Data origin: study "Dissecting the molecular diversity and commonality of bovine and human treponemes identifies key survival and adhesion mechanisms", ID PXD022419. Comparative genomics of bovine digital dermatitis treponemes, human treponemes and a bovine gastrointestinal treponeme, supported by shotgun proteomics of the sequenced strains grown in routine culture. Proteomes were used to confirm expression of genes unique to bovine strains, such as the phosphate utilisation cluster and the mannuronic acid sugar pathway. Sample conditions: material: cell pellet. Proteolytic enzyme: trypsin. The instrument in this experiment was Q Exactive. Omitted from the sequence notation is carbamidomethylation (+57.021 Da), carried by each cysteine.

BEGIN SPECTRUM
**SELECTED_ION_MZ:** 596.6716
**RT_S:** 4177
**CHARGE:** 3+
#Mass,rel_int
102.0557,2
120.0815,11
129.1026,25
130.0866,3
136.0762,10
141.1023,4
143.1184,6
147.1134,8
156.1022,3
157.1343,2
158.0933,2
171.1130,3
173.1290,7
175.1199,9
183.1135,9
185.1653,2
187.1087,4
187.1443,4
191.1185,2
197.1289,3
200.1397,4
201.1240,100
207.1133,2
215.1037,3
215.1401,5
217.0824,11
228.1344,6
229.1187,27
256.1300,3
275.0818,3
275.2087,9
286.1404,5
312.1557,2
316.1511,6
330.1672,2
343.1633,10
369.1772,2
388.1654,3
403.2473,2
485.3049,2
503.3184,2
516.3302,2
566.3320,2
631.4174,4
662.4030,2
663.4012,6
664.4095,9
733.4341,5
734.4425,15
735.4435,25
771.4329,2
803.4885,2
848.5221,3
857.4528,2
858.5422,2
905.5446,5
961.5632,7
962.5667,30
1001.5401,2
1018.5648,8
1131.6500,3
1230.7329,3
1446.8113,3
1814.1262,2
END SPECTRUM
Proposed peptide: DLITDVLCNIKLDKK
Conf.: 99%
PTMs: only the fixed ones; Molecular formula: C78H138N20O25S; Calculated monoisotopic mass: 1786.9863 Da; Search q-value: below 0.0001; Source protein: HPF/RaiA family ribosome-associated protein (FUT82_00310, A0A0B7H088); Protein positions: 32-46; Neutral mass: 1786.993 Da; Order not shown by the fragments: D1-L2, T4-D5, N9-I10, L12-D13
Marked peaks: y(1)+ at 147.11; y(2)+ at 275.21; y(4)+ at 503.32; y(5)+ at 631.42; y(7)+ at 858.54; y(8)+ at 1018.56; y(9)+ at 1131.65; y(9)++ at 566.33; y(10)+ at 1230.73; y(12)+ at 1446.81; b(2)+ at 229.12; y(1)-H2O+ at 129.10; y(1)-NH3+ at 130.09; y(3)-NH3++ at 187.11; y(4)-H2O+ at 485.30; y(8)-NH3+ at 1001.54; y(13)-H2O++ at 771.43; a(2)+ at 201.12; internal ITD-H2O at 312.16; internal TDV at 316.15; internal ITD at 330.17; internal LCN at 388.17